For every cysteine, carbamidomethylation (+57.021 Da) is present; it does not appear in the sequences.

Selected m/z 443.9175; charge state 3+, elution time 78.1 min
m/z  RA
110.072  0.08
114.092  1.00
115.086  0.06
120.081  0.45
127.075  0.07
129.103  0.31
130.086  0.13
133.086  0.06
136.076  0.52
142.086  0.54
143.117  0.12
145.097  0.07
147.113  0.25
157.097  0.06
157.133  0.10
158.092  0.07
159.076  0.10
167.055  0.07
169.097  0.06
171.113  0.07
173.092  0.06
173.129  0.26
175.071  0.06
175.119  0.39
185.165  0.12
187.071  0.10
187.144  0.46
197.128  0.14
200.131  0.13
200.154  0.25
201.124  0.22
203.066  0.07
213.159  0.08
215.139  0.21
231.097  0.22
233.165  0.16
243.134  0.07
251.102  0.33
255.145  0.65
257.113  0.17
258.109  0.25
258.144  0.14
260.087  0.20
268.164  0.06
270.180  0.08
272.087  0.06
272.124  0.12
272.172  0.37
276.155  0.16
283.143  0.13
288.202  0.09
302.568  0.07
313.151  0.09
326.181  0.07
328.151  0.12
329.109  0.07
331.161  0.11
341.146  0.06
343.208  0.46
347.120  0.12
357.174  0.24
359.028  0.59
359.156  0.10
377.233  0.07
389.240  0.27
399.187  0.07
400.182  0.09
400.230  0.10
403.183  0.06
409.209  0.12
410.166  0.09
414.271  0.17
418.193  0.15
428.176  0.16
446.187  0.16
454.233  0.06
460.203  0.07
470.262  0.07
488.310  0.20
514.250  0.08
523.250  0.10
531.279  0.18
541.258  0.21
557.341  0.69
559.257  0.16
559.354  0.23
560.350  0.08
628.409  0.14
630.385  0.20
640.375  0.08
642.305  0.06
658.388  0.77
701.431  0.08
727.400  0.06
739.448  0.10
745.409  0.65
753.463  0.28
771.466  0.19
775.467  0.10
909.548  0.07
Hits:
- LSSDGVLTITAPR (prob. 0.99)
PTMs: none
Formula: C57H100N16O20
Bond coverage: 9 of 12
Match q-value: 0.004
Protein's organism: Tenebrio molitor
Fragment assignments: y1-NH3 (158.09); a2 (173.13); y1 (175.12); b2 (201.12); y2-NH3 (255.15); internal-SDG (260.09); internal-GVL (270.18); internal-DGV (272.12); y2 (272.17); y3-NH3 (326.18); y3 (343.21); internal-SSDG (347.12); internal-SDGV (359.16); y7-H2O++ (377.23); b4 (403.18); b5 (460.20); b6-H2O (541.26); y5 (557.34); y6-H2O (640.38); y6 (658.39); y7-H2O (753.46); y7 (771.47); y9-H2O (909.55)

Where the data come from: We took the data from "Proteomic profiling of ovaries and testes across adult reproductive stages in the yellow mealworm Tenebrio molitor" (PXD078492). The analysed material came from Tenebrio molitor. Sample conditions: material: ovary; time: 1 days post-eclosion. Digested with trypsin. Mass spectrometer: Q Exactive HF. Fragmentation method: HCD.